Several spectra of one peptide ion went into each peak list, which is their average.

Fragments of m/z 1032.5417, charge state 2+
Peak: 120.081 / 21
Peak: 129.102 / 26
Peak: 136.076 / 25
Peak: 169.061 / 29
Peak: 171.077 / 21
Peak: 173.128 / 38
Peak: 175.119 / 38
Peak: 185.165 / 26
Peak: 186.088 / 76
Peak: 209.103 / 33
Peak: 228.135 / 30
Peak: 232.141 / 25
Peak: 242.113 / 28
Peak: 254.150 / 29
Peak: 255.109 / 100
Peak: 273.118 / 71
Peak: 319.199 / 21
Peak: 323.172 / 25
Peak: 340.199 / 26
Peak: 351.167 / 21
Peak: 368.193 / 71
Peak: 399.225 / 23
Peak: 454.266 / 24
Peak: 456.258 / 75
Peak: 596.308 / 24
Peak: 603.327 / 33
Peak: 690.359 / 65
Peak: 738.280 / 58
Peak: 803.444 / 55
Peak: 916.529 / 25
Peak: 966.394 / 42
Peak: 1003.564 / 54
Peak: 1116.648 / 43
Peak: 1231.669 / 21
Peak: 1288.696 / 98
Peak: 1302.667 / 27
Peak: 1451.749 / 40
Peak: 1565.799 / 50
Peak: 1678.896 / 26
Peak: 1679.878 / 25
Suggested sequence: GQSLLNYGDLSILSFHATK
ID confidence: 0.99
Lower-ranked matches: nothing close
PTMs: none | Calculated mass: 2063.0688 Da | Explained intensity: 72% | Order not fixed by the main ion series: G1-Q2, A17-K19
Peak identities:
Peak: 120.081 / 21 = immonium F
Peak: 129.102 / 26 = y1-H2O
Peak: 136.076 / 25 = immonium Y
Peak: 169.061 / 29 = b2-NH3
Peak: 171.077 / 21 = unassigned
Peak: 173.128 / 38 = unassigned
Peak: 175.119 / 38 = unassigned
Peak: 185.165 / 26 = unassigned
Peak: 186.088 / 76 = b2
Peak: 209.103 / 33 = internal-HA
Peak: 228.135 / 30 = internal-LN
Peak: 232.141 / 25 = unassigned
Peak: 242.113 / 28 = unassigned
Peak: 254.150 / 29 = unassigned
Peak: 255.109 / 100 = b3-H2O
Peak: 273.118 / 71 = b3
Peak: 319.199 / 21 = y3
Peak: 323.172 / 25 = unassigned
Peak: 340.199 / 26 = unassigned
Peak: 351.167 / 21 = unassigned
Peak: 368.193 / 71 = b4-H2O
Peak: 399.225 / 23 = unassigned
Peak: 454.266 / 24 = unassigned
Peak: 456.258 / 75 = y4
Peak: 596.308 / 24 = b6-NH3
Peak: 603.327 / 33 = y5
Peak: 690.359 / 65 = y6
Peak: 738.280 / 58 = unassigned
Peak: 803.444 / 55 = y7
Peak: 916.529 / 25 = y8
Peak: 966.394 / 42 = unassigned
Peak: 1003.564 / 54 = y9
Peak: 1116.648 / 43 = y10
Peak: 1231.669 / 21 = y11
Peak: 1288.696 / 98 = y12
Peak: 1302.667 / 27 = unassigned
Peak: 1451.749 / 40 = y13
Peak: 1565.799 / 50 = y14
Peak: 1678.896 / 26 = y15
Peak: 1679.878 / 25 = y15 iso1

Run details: Biological source: Escherichia coli. Fragmentation was carried out by HCD.